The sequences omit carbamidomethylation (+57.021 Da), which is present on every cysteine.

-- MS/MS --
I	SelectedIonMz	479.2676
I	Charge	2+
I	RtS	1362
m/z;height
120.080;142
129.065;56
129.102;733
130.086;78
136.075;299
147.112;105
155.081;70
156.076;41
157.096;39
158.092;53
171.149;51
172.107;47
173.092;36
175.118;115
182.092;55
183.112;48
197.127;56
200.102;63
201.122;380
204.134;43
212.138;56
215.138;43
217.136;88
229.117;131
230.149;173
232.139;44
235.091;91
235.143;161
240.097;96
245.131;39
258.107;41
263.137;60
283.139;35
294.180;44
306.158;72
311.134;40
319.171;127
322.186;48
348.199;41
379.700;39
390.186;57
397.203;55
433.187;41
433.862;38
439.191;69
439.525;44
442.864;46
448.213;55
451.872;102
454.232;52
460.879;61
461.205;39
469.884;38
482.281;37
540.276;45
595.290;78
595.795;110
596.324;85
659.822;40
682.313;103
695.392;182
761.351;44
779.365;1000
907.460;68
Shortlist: {"YVVNHLGR": "very strong, 99%"}
Chemical formula: C43H68N14O11 | Monoisotopic mass: 956.5192 Da | Mass error: +1.5 ppm | Cleavages seen: 5 of 7 | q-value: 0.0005 | Source protein: NADH dehydrogenase [ubiquinone] 1 alpha subcomplex subunit 9, mitochondrial (Ndufa9, Q9DC69) | Protein positions: 68-75 | Observed mass: 956.521 Da
Assigned peaks:
136.075	Imm-Y
695.392	y6
235.143	a2
175.118	y1
596.324	y5
595.290	b5-18
263.137	b2
158.092	y1-17
232.139	y2
348.199	y6(2+)
245.131	b2-18
482.281	y4
Probably mixed in: VEQATKPSFESGR (3+, m/z 479.24): b2 229.117, y3 319.171, y4 448.213, y6 682.313, y7 779.365, y8 907.460

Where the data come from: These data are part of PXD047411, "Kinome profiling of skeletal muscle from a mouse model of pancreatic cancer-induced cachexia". The sample under study is from Mus musculus. Conditions of this sample: strain: C57BL/6J; material: quadriceps muscle; extract: multiplexed kinase inhibitor bead enrichment. Enzyme used for proteolysis: trypsin. Instrument: Q Exactive HF; fragmentation: HCD.